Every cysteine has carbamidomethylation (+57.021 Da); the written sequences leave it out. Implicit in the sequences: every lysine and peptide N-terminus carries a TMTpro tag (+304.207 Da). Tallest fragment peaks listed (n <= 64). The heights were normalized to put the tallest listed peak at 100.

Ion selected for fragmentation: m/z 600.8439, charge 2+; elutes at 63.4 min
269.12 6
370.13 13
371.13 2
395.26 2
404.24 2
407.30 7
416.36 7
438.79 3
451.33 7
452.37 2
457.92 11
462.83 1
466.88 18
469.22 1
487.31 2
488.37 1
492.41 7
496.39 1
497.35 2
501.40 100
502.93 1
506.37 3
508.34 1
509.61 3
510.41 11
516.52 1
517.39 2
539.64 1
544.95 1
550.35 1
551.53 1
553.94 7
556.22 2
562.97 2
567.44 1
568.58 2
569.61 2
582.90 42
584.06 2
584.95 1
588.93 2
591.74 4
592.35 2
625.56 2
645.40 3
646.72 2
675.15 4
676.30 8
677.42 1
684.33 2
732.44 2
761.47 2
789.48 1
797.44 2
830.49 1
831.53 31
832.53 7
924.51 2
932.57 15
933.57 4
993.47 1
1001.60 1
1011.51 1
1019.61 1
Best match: VIQSVTSY, probability 0.99
Mods: only the fixed ones
Elemental formula: C48[13C]7H90N10[15N]2O17
Calculated monoisotopic mass: 1199.6722 Da
Mass error: +0.8 ppm
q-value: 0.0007
Taxon: Homo sapiens
Peak identities:
269.12: y2
370.13: y3
371.13: y3 M+1
451.33: y4-H2O
452.37: y4-H2O M+1
517.39: b2
556.22: y5
591.74: p-H2O++
645.40: b3
732.44: b4
831.53: b5
832.53: b5 M+1
932.57: b6
933.57: b6 M+1

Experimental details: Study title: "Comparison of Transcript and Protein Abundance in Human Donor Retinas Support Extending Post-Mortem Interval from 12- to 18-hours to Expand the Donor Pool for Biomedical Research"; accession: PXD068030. The sample analysed here came from Homo sapiens. Sample conditions: material: retina (macular punch inferior to fovea); mixed in multiplex: post-mortem interval 12 h and 18 h, 7 donors; fraction: high pH fraction 23% acetonitrile. The protease here was trypsin. Acquisition details: instrument Orbitrap Eclipse, fragmentation CID. Expect fragment mass errors of up to 0.5 m/z.